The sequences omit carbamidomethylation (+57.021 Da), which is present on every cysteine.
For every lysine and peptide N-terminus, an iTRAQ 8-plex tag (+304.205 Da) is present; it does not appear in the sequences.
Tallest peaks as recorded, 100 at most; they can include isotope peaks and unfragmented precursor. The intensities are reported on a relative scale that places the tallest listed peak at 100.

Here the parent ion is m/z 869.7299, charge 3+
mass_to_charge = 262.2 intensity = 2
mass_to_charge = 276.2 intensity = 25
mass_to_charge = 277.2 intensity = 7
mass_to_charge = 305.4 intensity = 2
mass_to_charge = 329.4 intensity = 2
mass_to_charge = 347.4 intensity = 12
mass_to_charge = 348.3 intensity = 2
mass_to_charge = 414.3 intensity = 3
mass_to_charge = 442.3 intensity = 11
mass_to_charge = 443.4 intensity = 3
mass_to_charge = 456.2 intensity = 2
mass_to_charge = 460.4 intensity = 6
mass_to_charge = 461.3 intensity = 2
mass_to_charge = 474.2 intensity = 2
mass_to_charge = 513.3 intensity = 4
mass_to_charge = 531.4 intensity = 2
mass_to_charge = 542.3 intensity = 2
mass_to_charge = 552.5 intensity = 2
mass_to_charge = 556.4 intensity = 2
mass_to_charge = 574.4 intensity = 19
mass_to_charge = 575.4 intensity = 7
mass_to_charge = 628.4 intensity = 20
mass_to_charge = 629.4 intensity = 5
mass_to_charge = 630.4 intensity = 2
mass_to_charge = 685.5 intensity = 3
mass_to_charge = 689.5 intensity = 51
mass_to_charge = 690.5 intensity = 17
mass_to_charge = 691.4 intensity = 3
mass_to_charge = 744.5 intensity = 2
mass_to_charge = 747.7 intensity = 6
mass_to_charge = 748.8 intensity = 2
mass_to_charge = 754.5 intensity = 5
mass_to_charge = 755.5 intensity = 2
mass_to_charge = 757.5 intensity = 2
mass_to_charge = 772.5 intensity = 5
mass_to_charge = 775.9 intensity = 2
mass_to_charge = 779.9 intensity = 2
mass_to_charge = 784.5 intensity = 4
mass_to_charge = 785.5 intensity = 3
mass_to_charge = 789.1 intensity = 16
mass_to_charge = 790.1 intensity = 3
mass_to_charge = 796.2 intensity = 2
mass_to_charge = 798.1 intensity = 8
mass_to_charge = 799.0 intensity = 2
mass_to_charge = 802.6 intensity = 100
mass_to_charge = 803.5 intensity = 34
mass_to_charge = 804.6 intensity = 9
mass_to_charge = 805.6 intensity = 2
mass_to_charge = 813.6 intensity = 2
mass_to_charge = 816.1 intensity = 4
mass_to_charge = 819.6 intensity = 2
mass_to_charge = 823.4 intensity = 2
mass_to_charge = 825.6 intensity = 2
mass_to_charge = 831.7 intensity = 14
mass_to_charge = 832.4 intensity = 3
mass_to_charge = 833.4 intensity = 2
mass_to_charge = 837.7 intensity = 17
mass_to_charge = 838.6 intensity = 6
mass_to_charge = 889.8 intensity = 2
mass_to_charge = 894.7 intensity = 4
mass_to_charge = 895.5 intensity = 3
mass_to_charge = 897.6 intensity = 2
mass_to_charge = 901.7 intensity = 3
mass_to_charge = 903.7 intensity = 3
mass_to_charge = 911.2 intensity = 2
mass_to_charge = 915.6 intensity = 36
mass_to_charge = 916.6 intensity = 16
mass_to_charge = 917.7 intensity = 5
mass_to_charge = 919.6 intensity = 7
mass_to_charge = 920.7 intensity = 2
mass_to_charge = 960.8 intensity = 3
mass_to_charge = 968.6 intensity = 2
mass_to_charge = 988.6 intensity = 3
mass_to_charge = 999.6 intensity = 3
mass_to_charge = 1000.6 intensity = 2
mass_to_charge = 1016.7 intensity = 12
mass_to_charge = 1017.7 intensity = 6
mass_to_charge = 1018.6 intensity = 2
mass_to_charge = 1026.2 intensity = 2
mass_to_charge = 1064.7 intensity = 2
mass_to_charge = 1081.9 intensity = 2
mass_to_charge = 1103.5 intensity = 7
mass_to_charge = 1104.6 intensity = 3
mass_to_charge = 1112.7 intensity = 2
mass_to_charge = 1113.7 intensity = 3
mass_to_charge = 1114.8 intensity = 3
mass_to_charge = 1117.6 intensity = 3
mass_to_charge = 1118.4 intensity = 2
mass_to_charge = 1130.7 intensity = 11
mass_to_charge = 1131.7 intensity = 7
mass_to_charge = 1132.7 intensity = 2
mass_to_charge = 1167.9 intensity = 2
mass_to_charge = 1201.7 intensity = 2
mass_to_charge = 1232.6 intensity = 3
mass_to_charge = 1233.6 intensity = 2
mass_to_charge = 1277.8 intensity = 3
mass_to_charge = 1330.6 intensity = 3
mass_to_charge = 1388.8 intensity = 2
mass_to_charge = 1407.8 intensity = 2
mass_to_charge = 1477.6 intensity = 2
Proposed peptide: HADGSFS[+79.9663]DEM[+15.9949]NTILDNLATR
Confidence: very likely, 90%
Runners-up: HADGS[+79.9663]FSDEM[+15.9949]NTILDNLATR (long shot, 5%)
Mods: phosphorylation on S7 and oxidation on M10
Elemental formula: C98[13C]7H168N30[15N]O42PS
Calculated mass: 2606.1627 Da
Error: +2.0 ppm
Measured neutral mass: 2606.168 Da
Order taken from the database: S7-E9, T19-R20
Ions assigned for the first candidate:
y2	276.2
y3	347.4
a1	414.3
b1	442.3
y4	460.4
y4 13C	461.3
b2	513.3
y5	574.4
y5 13C	575.4
b3	628.4
b3 13C	629.4
b4	685.5
y6	689.5
b11-H3PO4++	747.7
b5-H2O	754.5
b5-H2O 13C	755.5
b5	772.5
y7-H2O	784.5
b12-H3PO4++	798.1
y7	802.6
y7 13C	803.5
y8-H2O	897.6
b14-H3PO4++	911.2
y8	915.6
y8 13C	916.6
b6	919.6
b6 13C	920.7
b15-H3PO4++	968.6
b7-H3PO4	988.6
y9	1016.7
y10-NH3	1113.7
y10-NH3 13C	1114.8
b18-H3PO4++	1117.6
y10	1130.7
y10 13C	1131.7
b9-H3PO4	1232.6
b9-H3PO4 13C	1233.6
y11	1277.8
b9	1330.6
b10	1477.6

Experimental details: Sample from Rattus rattus. Recorded for this sample: material: INS-1E insulinoma cells; strain: INS-1E. Proteins were subjected to digestion with trypsin. Spectra were recorded on LTQ Orbitrap Velos using CID fragmentation. Fragment tolerance: 0.5 m/z.